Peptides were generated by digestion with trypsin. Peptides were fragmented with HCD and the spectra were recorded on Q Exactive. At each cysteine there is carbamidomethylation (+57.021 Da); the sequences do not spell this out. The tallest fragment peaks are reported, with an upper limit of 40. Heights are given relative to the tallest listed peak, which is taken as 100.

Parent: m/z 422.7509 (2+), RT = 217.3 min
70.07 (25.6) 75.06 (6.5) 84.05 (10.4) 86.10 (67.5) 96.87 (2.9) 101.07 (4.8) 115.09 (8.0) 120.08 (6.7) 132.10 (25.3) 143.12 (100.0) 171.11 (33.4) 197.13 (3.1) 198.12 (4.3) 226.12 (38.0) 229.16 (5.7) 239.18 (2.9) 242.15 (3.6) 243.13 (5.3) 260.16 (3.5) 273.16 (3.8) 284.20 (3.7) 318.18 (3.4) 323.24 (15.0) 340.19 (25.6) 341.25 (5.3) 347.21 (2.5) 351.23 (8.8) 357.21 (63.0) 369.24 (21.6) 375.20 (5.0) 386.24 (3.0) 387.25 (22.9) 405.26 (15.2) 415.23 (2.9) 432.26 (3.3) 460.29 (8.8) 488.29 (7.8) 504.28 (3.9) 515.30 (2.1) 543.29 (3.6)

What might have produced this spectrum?
GILGFPQI
Chance of being right: 0.99

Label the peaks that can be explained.
70.07 P immonium, 84.05 Q-NH3 immonium, 86.10 L/I immonium, 101.07 Q immonium, 120.08 F immonium, 132.10 y1, 143.12 a2, 171.11 b2, 198.12 internal-PQ-CO, 226.12 internal-PQ, 242.15 y2-H2O, 243.13 y2-NH3, 260.16 y2, 284.20 b3, 318.18 internal-LGF, 340.19 y3-NH3, 357.21 y3, 415.23 internal-LGFP, 460.29 a5, 488.29 b5, 504.28 y4

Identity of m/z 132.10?
m/z 132.10 is assigned as y1, that is, the last residue (I), charge 1+.

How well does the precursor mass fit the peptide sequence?
Theory gives m/z 422.7500; the error is then +2.1 ppm.